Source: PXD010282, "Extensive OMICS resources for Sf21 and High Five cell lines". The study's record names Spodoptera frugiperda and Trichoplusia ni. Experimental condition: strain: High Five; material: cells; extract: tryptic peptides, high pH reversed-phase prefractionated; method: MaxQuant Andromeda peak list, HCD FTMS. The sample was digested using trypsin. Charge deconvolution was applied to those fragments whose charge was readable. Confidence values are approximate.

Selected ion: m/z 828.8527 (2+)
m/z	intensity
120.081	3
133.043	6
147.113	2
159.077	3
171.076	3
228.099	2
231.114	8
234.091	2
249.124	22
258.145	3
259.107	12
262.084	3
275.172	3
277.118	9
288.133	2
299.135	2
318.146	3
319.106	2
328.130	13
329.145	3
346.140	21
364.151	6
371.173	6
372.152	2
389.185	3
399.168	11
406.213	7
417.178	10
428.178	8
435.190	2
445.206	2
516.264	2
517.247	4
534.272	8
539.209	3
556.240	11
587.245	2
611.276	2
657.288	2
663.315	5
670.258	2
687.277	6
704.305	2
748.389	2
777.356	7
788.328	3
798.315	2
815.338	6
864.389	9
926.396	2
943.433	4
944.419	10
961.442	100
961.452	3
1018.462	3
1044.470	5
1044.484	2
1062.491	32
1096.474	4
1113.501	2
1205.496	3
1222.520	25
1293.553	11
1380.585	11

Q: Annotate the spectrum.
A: y1 +K at 147.113 | y2 +Q at 275.172 | y3 +M at 406.213 | y4 +Q at 534.272 | y5 +E at 663.315 | y6 +N at 777.356 | y7 +S at 864.389 | y8 +P at 961.442 | y9 +T at 1062.491 | y10 +C[Carbamidomethyl] at 1222.520 | y11 +A at 1293.553 | y12 +S at 1380.585 | b2 +EF at 277.118 | b3 +S at 364.151 | b4 +A at 435.190 | y2-NH3 at 258.145 | y3-NH3 at 389.185 | y4-H2O at 516.264 | y4-NH3 at 517.247 | y8-H2O at 943.433 | y8-NH3 at 944.419 | y9-H2O at 1044.484 | y10-NH3 at 1205.496 | b2-H2O at 259.107 | b3-H2O at 346.140 | b4-H2O at 417.178 | a2 at 249.124 | internal SA at 159.077 | internal C[Carbamidomethyl]T-CO at 234.091 | internal C[Carbamidomethyl]T at 262.084 | internal PSN at 299.135 | internal SAC[Carbamidomethyl] at 319.106 | internal NEQ at 372.152 | internal PSNE at 428.178 | internal PSNEQ at 556.240 | internal PSNEQM at 687.277 | immonium F at 120.081 | immonium C(cam) at 133.043

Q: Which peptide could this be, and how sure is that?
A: EFSAC[Carbamidomethyl]TPSNEQMQK - 99%

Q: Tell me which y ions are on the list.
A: y1, y2, y3, y4, y5, y6, y7, y8, y9, y10, y11 and y12.

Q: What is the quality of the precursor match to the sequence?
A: The computed m/z is 828.8533; the error is therefore -0.7 ppm.